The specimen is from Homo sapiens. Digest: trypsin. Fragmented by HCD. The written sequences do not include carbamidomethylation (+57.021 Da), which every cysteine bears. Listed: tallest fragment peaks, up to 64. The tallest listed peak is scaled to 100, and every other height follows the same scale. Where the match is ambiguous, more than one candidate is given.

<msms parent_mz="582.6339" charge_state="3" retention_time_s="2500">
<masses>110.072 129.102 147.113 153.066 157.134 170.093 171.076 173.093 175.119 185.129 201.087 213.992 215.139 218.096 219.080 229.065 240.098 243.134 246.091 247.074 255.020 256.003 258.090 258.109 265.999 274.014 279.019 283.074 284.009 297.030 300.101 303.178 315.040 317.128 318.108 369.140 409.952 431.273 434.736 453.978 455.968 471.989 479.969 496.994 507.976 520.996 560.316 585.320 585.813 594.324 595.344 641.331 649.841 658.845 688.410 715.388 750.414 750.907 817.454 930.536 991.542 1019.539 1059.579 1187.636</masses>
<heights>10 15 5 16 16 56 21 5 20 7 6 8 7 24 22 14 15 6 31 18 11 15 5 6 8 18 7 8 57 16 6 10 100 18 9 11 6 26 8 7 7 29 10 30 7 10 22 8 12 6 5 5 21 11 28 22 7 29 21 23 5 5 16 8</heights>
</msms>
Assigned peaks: 175.119 is y1 | 303.178 is y2 | 431.273 is y3 | 560.316 is y4 | 688.410 is y5 | 817.454 is y6 | 930.536 is y7 | 1059.579 is y8 | 1187.636 is y9 | 594.324 is y9 2+ | 658.845 is y10 2+ | 715.388 is y11 2+ | 750.907 is y12 2+ | 246.091 is b2 | 317.128 is b3 | 585.320 is y9-H2O 2+ | 585.813 is y9-NH3 2+ | 649.841 is y10-H2O 2+ | 229.065 is b2-NH3 | 300.101 is b3-NH3 | 218.096 is a2
Sequence: NMAIQ[Deamidated]QELEKEKQR
Match confidence: almost certain, 98%
Other candidates: none in contention
Mods: deamidation on Q5
Precursor error: +1.2 ppm
Share of listed intensity explained: 37%
Protein's organism: Homo sapiens
Measured neutral mass: 1744.880 Da
Order not fixed by the main ion series: N1-M2